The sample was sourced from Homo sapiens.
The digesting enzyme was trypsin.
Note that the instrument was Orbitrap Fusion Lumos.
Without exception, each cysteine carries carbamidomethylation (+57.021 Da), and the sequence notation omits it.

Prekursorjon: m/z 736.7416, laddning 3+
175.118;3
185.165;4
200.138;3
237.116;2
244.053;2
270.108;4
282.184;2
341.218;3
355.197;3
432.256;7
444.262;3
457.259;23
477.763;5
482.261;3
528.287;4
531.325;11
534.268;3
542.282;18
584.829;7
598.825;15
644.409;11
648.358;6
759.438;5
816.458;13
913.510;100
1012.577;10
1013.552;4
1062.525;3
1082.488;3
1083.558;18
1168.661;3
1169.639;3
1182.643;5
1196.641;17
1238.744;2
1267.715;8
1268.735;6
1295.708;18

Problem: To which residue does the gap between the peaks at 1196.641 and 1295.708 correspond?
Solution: With a residue mass of 99.068, valine (V) matches the gap of 99.067.

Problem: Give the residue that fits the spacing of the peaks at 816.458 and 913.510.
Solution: Observed difference: 97.052. Matching residue: proline (P). Residue mass: 97.053.

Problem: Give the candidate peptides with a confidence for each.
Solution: KWRPIASDEIVPGDIVSIGR
P(correct): 99%

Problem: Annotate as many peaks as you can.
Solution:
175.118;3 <y1>
185.165;4 <unassigned>
200.138;3 <unassigned>
237.116;2 <unassigned>
244.053;2 <unassigned>
270.108;4 <internal PGD>
282.184;2 <internal PIA>
341.218;3 <unassigned>
355.197;3 <unassigned>
432.256;7 <y4>
444.262;3 <unassigned>
457.259;23 <y9++>
477.763;5 <b8++>
482.261;3 <internal PGDIV>
528.287;4 <unassigned>
531.325;11 <y5>
534.268;3 <unassigned>
542.282;18 <b9++>
584.829;7 <unassigned>
598.825;15 <b10++>
644.409;11 <y6>
648.358;6 <b11++>
759.438;5 <y7>
816.458;13 <y8>
913.510;100 <y9>
1012.577;10 <y10>
1013.552;4 <unassigned>
1062.525;3 <unassigned>
1082.488;3 <unassigned>
1083.558;18 <b9>
1168.661;3 <unassigned>
1169.639;3 <unassigned>
1182.643;5 <unassigned>
1196.641;17 <b10>
1238.744;2 <unassigned>
1267.715;8 <a11>
1268.735;6 <unassigned>
1295.708;18 <b11>

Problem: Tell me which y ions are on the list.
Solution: y1, y4, y5, y6, y7, y8, y9 and y10.

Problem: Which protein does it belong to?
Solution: Endoplasmic reticulum transmembrane helix translocase (ATP13A1, Q9HD20), residues 308 to 327.

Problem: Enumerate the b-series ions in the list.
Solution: b8, b9, b10 and b11.

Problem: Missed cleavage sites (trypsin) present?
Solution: n = 1; after K1.